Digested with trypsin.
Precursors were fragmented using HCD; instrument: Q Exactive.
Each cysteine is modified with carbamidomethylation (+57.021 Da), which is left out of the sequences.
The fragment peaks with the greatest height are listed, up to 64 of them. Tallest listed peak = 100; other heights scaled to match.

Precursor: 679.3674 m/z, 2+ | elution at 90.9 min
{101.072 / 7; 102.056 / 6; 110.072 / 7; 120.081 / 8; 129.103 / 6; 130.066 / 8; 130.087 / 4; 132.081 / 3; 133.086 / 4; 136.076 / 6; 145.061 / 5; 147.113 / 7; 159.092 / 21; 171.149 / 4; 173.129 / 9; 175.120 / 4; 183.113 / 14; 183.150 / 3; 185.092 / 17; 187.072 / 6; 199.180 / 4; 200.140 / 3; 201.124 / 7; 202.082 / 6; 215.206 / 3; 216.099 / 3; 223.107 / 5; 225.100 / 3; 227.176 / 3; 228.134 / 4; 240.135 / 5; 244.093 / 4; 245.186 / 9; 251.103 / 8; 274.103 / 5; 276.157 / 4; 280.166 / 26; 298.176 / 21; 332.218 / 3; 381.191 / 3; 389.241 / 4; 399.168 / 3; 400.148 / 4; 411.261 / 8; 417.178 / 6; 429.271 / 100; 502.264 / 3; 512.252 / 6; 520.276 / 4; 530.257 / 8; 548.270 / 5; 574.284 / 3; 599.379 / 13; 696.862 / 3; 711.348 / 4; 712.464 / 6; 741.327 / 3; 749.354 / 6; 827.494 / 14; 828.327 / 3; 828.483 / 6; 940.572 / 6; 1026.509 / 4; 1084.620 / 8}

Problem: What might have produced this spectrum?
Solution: SGEGSIDLPIIEK (99%)

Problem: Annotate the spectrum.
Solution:
immonium E: 102.056
y1-18: 129.103
y1-17: 130.087
b2: 145.061
y1: 147.113
b3: 274.103
y2: 276.157
y3: 389.241
b5-18: 400.148
y5: 599.379
y6: 712.464
y7: 827.494
y8: 940.572
y10: 1084.620

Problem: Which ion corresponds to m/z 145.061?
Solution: The signal at m/z 145.061 corresponds to b2, namely the first 2 residues (SG), charge 1+.

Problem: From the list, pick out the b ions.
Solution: b2 and b3.

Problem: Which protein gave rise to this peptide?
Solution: Essential for maintenance of the cell wall protein 1 (EMW1, P42842), residues 740 to 752.

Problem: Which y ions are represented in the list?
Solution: y1, y2, y3, y5, y6, y7, y8 and y10.